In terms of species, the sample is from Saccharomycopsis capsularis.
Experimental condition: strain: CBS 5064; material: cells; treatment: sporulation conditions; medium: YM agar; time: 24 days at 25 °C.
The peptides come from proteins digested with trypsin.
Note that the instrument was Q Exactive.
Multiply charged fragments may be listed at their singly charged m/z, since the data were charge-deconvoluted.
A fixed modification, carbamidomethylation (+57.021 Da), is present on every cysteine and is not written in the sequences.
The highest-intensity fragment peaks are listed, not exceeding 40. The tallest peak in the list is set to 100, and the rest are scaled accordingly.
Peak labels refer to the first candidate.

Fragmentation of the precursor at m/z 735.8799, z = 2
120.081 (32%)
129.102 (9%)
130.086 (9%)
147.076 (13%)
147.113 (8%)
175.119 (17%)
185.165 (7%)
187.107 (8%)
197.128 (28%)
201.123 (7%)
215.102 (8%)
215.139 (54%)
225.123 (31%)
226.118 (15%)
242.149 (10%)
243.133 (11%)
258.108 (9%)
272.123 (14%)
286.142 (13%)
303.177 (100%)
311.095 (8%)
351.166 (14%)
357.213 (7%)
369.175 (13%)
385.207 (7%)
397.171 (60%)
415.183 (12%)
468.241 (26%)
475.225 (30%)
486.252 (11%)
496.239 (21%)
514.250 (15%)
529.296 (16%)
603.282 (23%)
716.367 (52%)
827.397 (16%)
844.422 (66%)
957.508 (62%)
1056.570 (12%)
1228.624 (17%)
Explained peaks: 175.119: y1 +R, 303.177: y2 +Q, 475.225: y4 +GD, 603.282: y5 +Q, 716.367: y6 +L, 844.422: y7 +Q, 957.508: y8 +I, 1056.570: y9 +V, 1228.624: y11 +GD, 243.133: b2 +EL, 415.183: b4 +GD, 514.250: b5 +V, 827.397: y7-NH3, 225.123: b2-H2O, 397.171: b4-H2O, 496.239: b5-H2O, 215.139: a2, 486.252: a5, 187.107: int. DV-CO, 215.102: int. DV, 242.149: int. IQ, 272.123: int. GDV, 385.207: int. LGDV
Likeliest peptide: ELGDVIQLQGDQR
Match probability: 99%
Modifications: none; Formula: C61H103N19O23; Calculated monoisotopic mass: 1469.7474 Da; Precursor error: -1.5 ppm; Matched intensity: 74%; Cleavages seen: 9 of 12; Termini: one end was not made by the enzyme; Order not fixed by the main ion series: E1-L2, G3-D4, G10-D11